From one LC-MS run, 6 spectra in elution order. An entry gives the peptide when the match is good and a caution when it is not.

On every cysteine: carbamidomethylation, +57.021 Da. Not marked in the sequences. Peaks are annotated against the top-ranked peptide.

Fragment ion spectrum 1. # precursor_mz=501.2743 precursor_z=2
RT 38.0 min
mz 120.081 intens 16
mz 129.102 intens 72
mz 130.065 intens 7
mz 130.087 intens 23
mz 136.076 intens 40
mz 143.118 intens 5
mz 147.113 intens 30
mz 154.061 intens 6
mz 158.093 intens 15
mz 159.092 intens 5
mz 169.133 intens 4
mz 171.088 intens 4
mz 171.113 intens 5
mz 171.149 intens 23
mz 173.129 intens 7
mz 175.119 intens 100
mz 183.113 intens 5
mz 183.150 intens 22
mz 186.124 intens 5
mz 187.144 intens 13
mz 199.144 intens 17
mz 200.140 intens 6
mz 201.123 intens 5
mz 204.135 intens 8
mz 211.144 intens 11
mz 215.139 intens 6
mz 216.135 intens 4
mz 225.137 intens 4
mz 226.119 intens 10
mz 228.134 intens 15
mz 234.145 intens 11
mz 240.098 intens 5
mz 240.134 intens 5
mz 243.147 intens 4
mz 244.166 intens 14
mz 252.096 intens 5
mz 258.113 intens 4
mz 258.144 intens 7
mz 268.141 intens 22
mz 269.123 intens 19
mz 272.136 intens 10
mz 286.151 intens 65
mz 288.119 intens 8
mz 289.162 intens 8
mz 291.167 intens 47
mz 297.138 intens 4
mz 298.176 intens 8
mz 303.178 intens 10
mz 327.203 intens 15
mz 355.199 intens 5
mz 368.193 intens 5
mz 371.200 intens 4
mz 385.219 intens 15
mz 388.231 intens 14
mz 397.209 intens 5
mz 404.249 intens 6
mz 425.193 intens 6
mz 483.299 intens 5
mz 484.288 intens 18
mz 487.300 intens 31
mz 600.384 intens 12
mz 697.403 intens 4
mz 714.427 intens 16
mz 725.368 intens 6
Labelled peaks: y1 (175.119), y2 (289.162), y3 (388.231), y4 (487.300), y5 (600.384), y6 (714.427), b3 (288.119), y1-NH3 (158.093), y2-NH3 (272.136), y3-NH3 (371.200), y6-NH3 (697.403), int(NIV) (327.203)
Proposed peptide: SGE(me)NIVVNR
Posterior probability: 0.85
PTMs: methylation on E3
Monoisotopic mass: 1000.5302 Da
Share of listed intensity explained: 26%

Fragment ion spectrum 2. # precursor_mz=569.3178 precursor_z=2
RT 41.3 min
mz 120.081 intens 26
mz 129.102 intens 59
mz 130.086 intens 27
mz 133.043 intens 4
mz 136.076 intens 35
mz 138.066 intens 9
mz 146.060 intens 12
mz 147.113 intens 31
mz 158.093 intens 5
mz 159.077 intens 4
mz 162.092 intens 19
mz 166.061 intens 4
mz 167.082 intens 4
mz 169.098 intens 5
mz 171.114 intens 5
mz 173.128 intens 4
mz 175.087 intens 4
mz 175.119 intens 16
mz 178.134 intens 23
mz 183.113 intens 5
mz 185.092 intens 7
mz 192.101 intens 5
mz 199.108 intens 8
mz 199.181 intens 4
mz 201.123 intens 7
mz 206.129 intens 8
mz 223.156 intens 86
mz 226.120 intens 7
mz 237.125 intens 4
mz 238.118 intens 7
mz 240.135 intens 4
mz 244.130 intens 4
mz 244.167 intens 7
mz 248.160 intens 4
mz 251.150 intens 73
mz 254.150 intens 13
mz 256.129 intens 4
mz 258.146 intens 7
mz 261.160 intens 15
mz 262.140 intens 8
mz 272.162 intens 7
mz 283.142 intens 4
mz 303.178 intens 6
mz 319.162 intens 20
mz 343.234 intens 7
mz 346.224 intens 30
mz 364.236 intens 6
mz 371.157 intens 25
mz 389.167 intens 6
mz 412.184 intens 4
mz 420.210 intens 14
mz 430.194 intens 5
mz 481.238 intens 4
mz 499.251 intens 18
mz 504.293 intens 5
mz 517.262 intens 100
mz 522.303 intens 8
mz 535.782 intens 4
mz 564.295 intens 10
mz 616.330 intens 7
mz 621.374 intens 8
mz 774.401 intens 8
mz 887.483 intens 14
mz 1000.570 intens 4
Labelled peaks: y1 (147.113), y2 (262.140), y3 (319.162), y4 (420.210), y5 (517.262), y6 (616.330), y8 (774.401), y9 (887.483), y10 (1000.570), b2 (251.150), b3 (364.236), b5 (522.303), b6 (621.374), y1-H2O (129.102), y1-NH3 (130.086), y2-H2O (244.130), y5-H2O (499.251), b3-H2O (346.224), b5-H2O (504.293), a2 (223.156), int(SA) (159.077), int(AV) (171.114), int(LS-CO) (173.128), int(LS-H2O) (183.113), int(PT) (199.108), int(LS) (201.123), int(PTG-H2O) (238.118), int(SAV-H2O) (240.135), int(LSA-H2O) (254.150), int(PTG) (256.129), int(SAV) (258.146), int(LSA) (272.162), int(PTGD) (371.157)
Proposed peptide: HLLSAVPTGDK
Posterior probability: 0.99
PTMs: none
Monoisotopic mass: 1136.6190 Da
Share of listed intensity explained: 69%
Cleavage: one end was not made by the enzyme

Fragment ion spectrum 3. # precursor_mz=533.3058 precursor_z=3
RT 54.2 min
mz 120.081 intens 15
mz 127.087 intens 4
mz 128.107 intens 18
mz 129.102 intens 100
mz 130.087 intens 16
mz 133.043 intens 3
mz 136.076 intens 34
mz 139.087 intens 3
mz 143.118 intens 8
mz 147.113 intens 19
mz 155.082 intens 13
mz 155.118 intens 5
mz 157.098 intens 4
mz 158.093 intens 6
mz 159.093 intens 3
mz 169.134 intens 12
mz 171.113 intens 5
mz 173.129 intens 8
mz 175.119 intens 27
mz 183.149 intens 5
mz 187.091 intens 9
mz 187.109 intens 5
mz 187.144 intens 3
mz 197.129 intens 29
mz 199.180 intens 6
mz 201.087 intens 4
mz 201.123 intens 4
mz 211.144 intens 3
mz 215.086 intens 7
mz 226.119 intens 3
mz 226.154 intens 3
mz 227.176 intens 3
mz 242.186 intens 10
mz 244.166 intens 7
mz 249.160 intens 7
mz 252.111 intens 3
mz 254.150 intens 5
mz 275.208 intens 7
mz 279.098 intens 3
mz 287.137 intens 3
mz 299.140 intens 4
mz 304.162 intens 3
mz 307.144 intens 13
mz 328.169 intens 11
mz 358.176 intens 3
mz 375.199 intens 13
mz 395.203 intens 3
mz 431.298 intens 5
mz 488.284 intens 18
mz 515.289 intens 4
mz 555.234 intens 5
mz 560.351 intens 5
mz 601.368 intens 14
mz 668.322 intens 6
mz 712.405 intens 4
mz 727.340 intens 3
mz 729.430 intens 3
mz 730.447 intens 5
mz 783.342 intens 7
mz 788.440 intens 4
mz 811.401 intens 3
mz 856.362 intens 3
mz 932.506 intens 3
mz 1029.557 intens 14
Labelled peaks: y1 (147.113), y2 (275.208), y4 (431.298), y7 (730.447), y9 (932.506), y10 (1029.557), b2 (197.129), b3 (328.169), y1-H2O (129.102), y1-NH3 (130.087), a2 (169.134)
Proposed peptide: (+26)-LGMLKPSDGLEGVKK
Posterior probability: 0.85
PTMs: an acetaldehyde adduct on the N-terminus
Monoisotopic mass: 1596.8909 Da
Share of listed intensity explained: 38%

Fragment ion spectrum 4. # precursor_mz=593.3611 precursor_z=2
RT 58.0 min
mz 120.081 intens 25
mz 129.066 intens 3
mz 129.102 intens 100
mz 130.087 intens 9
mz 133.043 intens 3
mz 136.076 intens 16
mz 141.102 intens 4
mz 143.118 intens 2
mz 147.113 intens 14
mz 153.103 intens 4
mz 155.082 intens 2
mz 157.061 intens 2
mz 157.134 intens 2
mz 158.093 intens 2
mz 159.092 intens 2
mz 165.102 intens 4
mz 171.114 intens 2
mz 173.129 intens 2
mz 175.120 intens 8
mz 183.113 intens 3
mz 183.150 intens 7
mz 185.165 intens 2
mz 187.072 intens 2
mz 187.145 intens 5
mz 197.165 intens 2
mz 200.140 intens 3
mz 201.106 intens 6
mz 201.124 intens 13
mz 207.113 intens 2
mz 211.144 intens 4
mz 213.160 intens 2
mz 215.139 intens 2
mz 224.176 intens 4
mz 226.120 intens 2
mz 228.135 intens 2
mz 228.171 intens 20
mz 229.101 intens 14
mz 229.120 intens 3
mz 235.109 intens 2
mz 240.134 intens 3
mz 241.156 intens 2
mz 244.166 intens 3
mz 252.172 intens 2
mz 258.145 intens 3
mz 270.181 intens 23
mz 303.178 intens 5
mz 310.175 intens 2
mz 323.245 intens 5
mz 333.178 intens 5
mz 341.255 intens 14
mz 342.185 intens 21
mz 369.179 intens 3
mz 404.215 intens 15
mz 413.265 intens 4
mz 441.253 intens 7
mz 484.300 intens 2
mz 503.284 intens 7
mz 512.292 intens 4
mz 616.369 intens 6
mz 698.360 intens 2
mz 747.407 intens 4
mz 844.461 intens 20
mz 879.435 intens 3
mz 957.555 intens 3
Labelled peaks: y1 (147.113), y3 (333.178), y4 (404.215), y5 (503.284), y6 (616.369), y7 (747.407), y8 (844.461), y9 (957.555), b2 (228.171), b3 (341.255), y1-H2O (129.102), y1-NH3 (130.087), y2-H2O (258.145), b2-NH3 (211.144), b3-H2O (323.245), int(VAG) (228.135), int(IPM) (342.185), int(PMLV) (441.253), int(PMLVA) (512.292)
Proposed peptide: VKIPMLVAGEK with an M+1 precursor
Posterior probability: 0.99
PTMs: none
Monoisotopic mass: 1183.6999 Da
Share of listed intensity explained: 55%

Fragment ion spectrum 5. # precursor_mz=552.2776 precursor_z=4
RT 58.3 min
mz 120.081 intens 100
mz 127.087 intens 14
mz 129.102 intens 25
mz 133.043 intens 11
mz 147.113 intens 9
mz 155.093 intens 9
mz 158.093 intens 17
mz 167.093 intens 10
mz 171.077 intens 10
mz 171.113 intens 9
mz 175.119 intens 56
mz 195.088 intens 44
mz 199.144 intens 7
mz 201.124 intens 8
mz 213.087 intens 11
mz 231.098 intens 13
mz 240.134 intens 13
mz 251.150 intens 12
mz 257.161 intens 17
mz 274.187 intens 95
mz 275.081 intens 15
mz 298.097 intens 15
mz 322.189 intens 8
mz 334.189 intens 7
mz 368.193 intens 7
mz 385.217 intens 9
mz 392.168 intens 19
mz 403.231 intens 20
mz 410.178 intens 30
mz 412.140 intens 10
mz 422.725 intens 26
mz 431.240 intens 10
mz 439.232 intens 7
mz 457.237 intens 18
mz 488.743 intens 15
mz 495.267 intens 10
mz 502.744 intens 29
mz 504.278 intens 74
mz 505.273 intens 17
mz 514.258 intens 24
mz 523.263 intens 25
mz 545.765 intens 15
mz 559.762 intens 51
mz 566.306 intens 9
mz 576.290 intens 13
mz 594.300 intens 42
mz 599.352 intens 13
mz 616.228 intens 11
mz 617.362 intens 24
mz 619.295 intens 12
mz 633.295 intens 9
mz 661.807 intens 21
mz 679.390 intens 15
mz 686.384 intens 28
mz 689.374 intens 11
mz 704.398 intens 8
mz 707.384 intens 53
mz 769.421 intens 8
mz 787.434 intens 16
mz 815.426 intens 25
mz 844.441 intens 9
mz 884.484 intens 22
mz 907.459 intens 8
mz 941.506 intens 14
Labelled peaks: y1 (175.119), y2 (274.187), y3 (403.231), y4 (504.278), y5 (617.362), y6 (704.398), y7 (787.434), y8 (884.484), y9 (941.506), b2 (195.088), b5 (410.178), b6 (523.263), b7 (594.300), b8 (707.384), b9 (844.441), b9²⁺ (422.725), b10²⁺ (502.744), b11²⁺ (559.762), b12²⁺ (633.295), b13²⁺ (661.807), y1-NH3 (158.093), y2-NH3 (257.161), y3-H2O (385.217), y5-H2O (599.352), y6-H2O (686.384), y7-H2O (769.421), b5-H2O (392.168), b7-H2O (576.290), b8-H2O (689.374), a2 (167.093), a6 (495.267), a7 (566.306), a8 (679.390), int(T(-h2o)S) (171.077), int(SL) (201.124), int(TE-H2O) (213.087), int(TE) (231.098), int(LH) (251.150), int(CN) (275.081), int(HC) (298.097), int(ALH) (322.189), int(HCN) (412.140), immonium F (120.081), immonium C(cam) (133.043)
Proposed peptide: HGGGTIALHCNFGPT(-h2o)SLTEVR
Posterior probability: 0.45
Alternatives: HGGGTIALHCNFGPTS(-h2o)LTEVR, probability 0.45
The peaks do not settle the modification site.

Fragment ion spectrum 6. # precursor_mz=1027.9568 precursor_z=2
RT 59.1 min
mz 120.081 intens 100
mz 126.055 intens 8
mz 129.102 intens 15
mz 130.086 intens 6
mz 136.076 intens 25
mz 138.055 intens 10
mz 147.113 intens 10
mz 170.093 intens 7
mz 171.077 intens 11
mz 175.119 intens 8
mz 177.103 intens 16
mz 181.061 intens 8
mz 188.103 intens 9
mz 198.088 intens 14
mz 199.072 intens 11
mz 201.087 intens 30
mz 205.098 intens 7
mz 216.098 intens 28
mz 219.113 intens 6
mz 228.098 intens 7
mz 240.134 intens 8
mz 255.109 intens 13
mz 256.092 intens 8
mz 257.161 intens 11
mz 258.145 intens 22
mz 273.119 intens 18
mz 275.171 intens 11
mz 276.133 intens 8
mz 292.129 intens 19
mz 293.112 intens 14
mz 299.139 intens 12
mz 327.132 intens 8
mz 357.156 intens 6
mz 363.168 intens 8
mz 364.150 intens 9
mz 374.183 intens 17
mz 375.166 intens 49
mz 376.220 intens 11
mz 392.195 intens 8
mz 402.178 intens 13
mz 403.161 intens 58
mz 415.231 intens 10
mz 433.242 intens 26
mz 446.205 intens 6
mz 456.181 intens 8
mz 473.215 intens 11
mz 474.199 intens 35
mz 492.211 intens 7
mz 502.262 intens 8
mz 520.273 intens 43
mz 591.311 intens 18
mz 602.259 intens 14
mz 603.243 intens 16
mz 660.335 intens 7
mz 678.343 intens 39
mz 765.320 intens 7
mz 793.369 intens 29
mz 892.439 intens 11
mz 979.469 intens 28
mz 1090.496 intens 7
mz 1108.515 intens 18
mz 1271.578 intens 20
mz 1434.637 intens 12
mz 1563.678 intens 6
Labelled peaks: y1 (147.113), y2 (275.171), y3 (376.220), y4 (433.242), y5 (520.273), y6 (591.311), y7 (678.343), y8 (793.369), y9 (892.439), y10 (979.469), y11 (1108.515), y12 (1271.578), y13 (1434.637), y14 (1563.678), b2 (216.098), b3 (273.119), y1-H2O (129.102), y1-NH3 (130.086), y2-H2O (257.161), y2-NH3 (258.145), y4-H2O (415.231), y5-H2O (502.262), y7-H2O (660.335), y11-H2O (1090.496), b2-H2O (198.088), b2-NH3 (199.072), b3-H2O (255.109), b3-NH3 (256.092), b4-H2O (402.178), b4-NH3 (403.161), b5-H2O (473.215), b5-NH3 (474.199), b6-H2O (602.259), b6-NH3 (603.243), b7-H2O (765.320), a2 (188.103), int(GF-CO) (177.103), int(AE) (201.087), int(GF) (205.098), int(FA) (219.113), int(GFA) (276.133), int(SGF) (292.129), int(EY) (293.112), int(YY-CO) (299.139), int(YY) (327.132), int(SGFA) (363.168), int(AEY) (364.150), int(EYY) (456.181), immonium F (120.081), immonium Y (136.076)
Proposed peptide: QSGFAEYYESVDSASGTQK with an M+1 precursor
Posterior probability: 0.99
PTMs: none
Monoisotopic mass: 2052.8912 Da
Share of listed intensity explained: 85%

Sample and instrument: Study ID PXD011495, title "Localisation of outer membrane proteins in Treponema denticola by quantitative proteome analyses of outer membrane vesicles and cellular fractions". Material from Treponema denticola ATCC 35405 was analysed. Recorded for this sample: strain: ATCC 35405. Protein cleavage by trypsin. Measured on Q Exactive (HCD).